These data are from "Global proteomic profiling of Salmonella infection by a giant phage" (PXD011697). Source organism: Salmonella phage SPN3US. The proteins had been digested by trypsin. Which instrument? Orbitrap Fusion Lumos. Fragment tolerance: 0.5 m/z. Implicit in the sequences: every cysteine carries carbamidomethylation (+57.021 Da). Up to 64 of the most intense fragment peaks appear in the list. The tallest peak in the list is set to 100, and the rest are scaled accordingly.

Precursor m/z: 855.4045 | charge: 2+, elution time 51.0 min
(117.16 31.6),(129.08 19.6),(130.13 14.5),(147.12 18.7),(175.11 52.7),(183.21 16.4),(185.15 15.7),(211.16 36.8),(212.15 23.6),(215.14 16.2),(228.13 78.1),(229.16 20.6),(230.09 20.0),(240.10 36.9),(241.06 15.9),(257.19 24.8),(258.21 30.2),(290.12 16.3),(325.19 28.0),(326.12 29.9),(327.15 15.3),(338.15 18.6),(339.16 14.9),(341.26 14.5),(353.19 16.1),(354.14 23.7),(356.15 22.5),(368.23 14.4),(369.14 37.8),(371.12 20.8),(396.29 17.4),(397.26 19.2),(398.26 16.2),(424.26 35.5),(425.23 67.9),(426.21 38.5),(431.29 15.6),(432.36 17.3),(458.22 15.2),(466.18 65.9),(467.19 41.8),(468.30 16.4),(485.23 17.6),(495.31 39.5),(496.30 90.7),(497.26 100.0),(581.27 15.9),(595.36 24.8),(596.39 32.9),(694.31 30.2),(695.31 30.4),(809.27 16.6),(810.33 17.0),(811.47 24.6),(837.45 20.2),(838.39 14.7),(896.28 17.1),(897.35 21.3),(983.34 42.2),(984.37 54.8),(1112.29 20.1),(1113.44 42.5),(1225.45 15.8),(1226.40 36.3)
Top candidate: VQQQ(deam)LESSDLDQYR - likely, 80%
Explained peaks: y1+ = 175.11, b2-NH3+ = 211.16, b2+ = 228.13, y2+ or b3-H2O+ = 338.15, b3+ = 356.15, y3+ = 466.18, b4+ = 485.23, y4+ or b5-NH3+ = 581.27, y5+ = 694.31, y6+ = 809.27, y7+ = 896.28, y8+ = 983.34, y10+ = 1225.45